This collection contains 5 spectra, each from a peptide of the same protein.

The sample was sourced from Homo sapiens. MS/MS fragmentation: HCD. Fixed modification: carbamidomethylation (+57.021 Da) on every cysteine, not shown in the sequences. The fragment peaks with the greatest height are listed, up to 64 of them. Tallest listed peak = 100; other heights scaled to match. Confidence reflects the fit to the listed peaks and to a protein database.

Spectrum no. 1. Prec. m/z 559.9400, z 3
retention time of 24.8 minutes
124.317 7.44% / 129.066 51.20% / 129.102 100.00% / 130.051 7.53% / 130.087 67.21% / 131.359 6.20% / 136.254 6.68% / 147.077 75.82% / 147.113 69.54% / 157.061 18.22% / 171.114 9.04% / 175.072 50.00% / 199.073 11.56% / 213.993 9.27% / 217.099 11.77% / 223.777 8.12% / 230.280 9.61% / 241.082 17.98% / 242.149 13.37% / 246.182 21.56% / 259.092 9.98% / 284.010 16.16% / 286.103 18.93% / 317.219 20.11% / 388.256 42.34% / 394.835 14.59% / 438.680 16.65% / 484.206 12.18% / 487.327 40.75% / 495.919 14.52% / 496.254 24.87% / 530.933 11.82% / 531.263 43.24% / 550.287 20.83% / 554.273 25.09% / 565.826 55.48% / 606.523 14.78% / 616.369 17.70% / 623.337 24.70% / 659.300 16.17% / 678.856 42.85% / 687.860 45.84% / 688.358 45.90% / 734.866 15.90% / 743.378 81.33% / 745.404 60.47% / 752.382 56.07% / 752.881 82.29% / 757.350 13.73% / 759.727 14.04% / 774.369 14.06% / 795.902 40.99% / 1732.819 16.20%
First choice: SSEEDKEKEEVAAVK
Confidence: 90%
Fragment annotation: 147.113 = y1 | 246.182 = y2 | 317.219 = y3 | 388.256 = y4 | 487.327 = y5 | 616.369 = y6 | 745.404 = y7 | 565.826 = y10++ | 623.337 = y11++ | 687.860 = y12++ | 752.382 = y13++ | 795.902 = y14++ | 530.933 = y14+++ | 175.072 = b2 | 129.102 = y1-H2O | 130.087 = y1-NH3 | 678.856 = y12-H2O++ | 743.378 = y13-H2O++ | 157.061 = b2-H2O | 286.103 = b3-H2O | 757.350 = b14-H2O++ | 147.077 = a2 | 554.273 = precursor-NH3+++ | 171.114 = internal-VA | 241.082 = internal-EE-H2O | 242.149 = internal-VAA | 259.092 = internal-EE | 688.358 = y12++ M+1 | 752.881 = y13++ M+1

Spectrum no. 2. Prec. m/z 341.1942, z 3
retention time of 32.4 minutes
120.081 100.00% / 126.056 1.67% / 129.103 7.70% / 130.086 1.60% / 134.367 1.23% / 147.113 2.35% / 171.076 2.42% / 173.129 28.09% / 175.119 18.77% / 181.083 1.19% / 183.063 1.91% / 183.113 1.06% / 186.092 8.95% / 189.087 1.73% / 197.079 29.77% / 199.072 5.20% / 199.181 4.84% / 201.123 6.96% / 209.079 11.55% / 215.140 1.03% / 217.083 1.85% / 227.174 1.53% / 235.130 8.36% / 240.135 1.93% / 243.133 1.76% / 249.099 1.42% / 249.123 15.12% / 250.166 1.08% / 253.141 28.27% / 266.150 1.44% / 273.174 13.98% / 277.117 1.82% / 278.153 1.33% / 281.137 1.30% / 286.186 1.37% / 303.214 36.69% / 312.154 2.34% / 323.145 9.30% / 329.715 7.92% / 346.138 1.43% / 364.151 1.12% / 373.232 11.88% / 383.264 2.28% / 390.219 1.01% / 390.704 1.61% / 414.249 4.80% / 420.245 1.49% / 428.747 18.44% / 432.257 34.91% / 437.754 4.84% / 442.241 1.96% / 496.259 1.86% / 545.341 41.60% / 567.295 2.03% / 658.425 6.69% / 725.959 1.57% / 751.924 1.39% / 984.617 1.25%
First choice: FESLLEKR
Confidence: 99%
Fragment annotation: 175.119 = y1 | 303.214 = y2 | 432.257 = y3 | 545.341 = y4 | 273.174 = y4++ | 658.425 = y5 | 329.715 = y5++ | 373.232 = y6++ | 437.754 = y7++ | 277.117 = b2 | 364.151 = b3 | 286.186 = y2-NH3 | 414.249 = y3-H2O | 428.747 = y7-H2O++ | 346.138 = b3-H2O | 249.123 = a2 | 173.129 = internal-SL-CO | 183.113 = internal-SL-H2O | 189.087 = internal-ES-CO | 199.072 = internal-ES-H2O | 199.181 = internal-LL-CO | 201.123 = internal-SL | 215.140 = internal-LE-CO | 217.083 = internal-ES | 227.174 = internal-LL | 243.133 = internal-LE | 120.081 = immonium F

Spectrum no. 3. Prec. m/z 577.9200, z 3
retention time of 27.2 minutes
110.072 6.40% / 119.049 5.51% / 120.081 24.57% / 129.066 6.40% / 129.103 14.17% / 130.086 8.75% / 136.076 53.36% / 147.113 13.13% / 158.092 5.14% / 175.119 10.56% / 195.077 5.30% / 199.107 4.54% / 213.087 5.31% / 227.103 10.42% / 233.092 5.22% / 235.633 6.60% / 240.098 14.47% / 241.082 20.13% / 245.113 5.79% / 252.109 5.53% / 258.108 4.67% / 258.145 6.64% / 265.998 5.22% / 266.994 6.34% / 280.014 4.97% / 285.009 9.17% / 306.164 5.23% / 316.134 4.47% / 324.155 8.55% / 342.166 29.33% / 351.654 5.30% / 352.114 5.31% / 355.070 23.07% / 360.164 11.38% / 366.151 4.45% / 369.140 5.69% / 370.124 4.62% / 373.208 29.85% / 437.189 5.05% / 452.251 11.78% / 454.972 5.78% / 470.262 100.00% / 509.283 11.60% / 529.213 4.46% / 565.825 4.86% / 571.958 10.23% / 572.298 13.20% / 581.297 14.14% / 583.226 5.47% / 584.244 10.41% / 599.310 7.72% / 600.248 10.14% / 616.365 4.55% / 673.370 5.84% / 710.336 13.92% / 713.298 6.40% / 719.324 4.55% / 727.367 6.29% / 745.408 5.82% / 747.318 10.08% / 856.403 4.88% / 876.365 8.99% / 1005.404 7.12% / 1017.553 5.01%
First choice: YNNHAFEEQEPPEK
Confidence: 90%
Fragment annotation: 147.113 = y1 | 373.208 = y3 | 470.262 = y4 | 235.633 = y4++ | 599.310 = y5 | 727.367 = y6 | 856.403 = y7 | 529.213 = b4 | 600.248 = b5 | 747.318 = b6 | 876.365 = b7 | 1005.404 = b8 | 129.103 = y1-H2O | 130.086 = y1-NH3 | 258.145 = y2-H2O | 452.251 = y4-H2O | 581.297 = y5-H2O | 710.336 = y6-NH3 | 719.324 = y12-NH3++ | 583.226 = b5-NH3 | 199.107 = internal-EP-CO | 227.103 = internal-EP | 240.098 = internal-EQ-H2O | 252.109 = internal-NH | 258.108 = internal-EQ | 324.155 = internal-EPP | 366.151 = internal-NNH | 437.189 = internal-NNHA | 110.072 = immonium H | 120.081 = immonium F | 136.076 = immonium Y

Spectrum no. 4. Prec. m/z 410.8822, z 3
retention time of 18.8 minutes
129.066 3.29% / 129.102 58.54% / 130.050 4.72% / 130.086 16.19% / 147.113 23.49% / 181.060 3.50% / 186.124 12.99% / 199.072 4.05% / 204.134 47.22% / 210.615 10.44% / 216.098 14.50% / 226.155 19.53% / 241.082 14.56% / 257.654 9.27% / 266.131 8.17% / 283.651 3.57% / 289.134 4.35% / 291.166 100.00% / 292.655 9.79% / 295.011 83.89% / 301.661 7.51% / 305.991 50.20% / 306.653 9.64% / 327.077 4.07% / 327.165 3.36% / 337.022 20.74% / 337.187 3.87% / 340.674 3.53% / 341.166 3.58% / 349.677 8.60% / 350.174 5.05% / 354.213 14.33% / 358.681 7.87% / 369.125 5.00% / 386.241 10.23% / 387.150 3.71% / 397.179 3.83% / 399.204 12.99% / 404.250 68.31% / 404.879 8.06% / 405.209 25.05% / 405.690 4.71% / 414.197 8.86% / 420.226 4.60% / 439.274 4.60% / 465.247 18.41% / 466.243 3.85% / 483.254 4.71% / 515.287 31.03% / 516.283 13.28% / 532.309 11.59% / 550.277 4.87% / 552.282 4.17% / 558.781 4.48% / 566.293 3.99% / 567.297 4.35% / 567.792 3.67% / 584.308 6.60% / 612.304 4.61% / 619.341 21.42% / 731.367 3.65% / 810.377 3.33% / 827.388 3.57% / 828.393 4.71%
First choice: PKQEESQISGK
Confidence: 99%
Fragment annotation: 147.113 = y1 | 204.134 = y2 | 291.166 = y3 | 404.250 = y4 | 532.309 = y5 | 619.341 = y6 | 567.297 = y10++ | 226.155 = b2 | 354.213 = b3 | 483.254 = b4 | 612.304 = b5 | 306.653 = b5++ | 827.388 = b7 | 414.197 = b7++ | 129.102 = y1-H2O | 130.086 = y1-NH3 | 186.124 = y2-H2O | 386.241 = y4-H2O | 515.287 = y5-NH3 | 257.654 = y5-H2O++ | 301.661 = y6-NH3++ | 558.781 = y10-NH3++ | 337.187 = b3-NH3 | 465.247 = b4-H2O | 341.166 = b6-H2O++ | 584.308 = a5 | 404.879 = precursor-H2O+++ | 405.209 = precursor-NH3+++ | 216.098 = internal-SQ | 387.150 = internal-QEE

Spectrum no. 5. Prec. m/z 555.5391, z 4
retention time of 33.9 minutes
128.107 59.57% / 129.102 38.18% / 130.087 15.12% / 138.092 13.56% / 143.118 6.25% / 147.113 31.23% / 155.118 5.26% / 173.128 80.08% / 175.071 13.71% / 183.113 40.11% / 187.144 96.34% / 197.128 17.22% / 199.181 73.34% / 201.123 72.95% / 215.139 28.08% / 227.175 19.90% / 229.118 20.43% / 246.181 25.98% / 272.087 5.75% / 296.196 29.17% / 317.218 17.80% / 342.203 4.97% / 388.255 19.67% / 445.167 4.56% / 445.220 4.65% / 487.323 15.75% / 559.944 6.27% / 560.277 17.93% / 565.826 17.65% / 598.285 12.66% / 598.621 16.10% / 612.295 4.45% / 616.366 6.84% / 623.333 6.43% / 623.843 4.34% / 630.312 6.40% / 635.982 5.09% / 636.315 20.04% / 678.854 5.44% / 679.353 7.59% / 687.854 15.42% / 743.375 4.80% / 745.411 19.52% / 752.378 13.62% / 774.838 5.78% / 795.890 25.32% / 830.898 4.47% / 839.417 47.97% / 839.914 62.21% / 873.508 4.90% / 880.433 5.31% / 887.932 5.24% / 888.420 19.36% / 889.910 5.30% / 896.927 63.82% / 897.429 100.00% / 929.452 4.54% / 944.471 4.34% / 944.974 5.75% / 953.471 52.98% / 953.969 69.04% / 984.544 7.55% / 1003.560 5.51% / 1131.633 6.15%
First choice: VTILDSSEEDKEKEEVAAVK
Confidence: 99%
Fragment annotation: 147.113 = y1 | 246.181 = y2 | 317.218 = y3 | 388.255 = y4 | 487.323 = y5 | 616.366 = y6 | 745.411 = y7 | 873.508 = y8 | 565.826 = y10++ | 623.333 = y11++ | 687.854 = y12++ | 752.378 = y13++ | 795.890 = y14++ | 839.417 = y15++ | 559.944 = y15+++ | 896.927 = y16++ | 598.285 = y16+++ | 953.471 = y17++ | 635.982 = y17+++ | 201.123 = b2 | 129.102 = y1-H2O | 130.087 = y1-NH3 | 984.544 = y9-H2O | 678.854 = y12-H2O++ | 679.353 = y12-NH3++ | 743.375 = y13-H2O++ | 830.898 = y15-NH3++ | 887.932 = y16-H2O++ | 888.420 = y16-NH3++ | 944.471 = y17-H2O++ | 183.113 = b2-H2O | 296.196 = b3-H2O | 173.128 = a2 | 175.071 = internal-SS | 187.144 = internal-TI-CO | 197.128 = internal-TI-H2O | 199.181 = internal-IL-CO | 215.139 = internal-TI | 227.175 = internal-IL | 229.118 = internal-LD | 342.203 = internal-ILD | 598.621 = y16+++ M+1 | 839.914 = y15++ M+1 | 897.429 = y16++ M+1 | 944.974 = y17-H2O++ M+1 | 953.969 = y17++ M+1

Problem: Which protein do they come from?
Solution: Sperm surface protein Sp17 (SPA17, Q15506).

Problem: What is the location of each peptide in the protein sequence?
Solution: FESLLEKR (43-50), YNNHAFEEQEPPEK (69-82), PKQEESQISGK (85-95), VTILDSSEEDKEKEEVAAVK (101-120), SSEEDKEKEEVAAVK (106-120).

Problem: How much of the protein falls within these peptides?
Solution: 35% coverage, from 53 of 151 residues.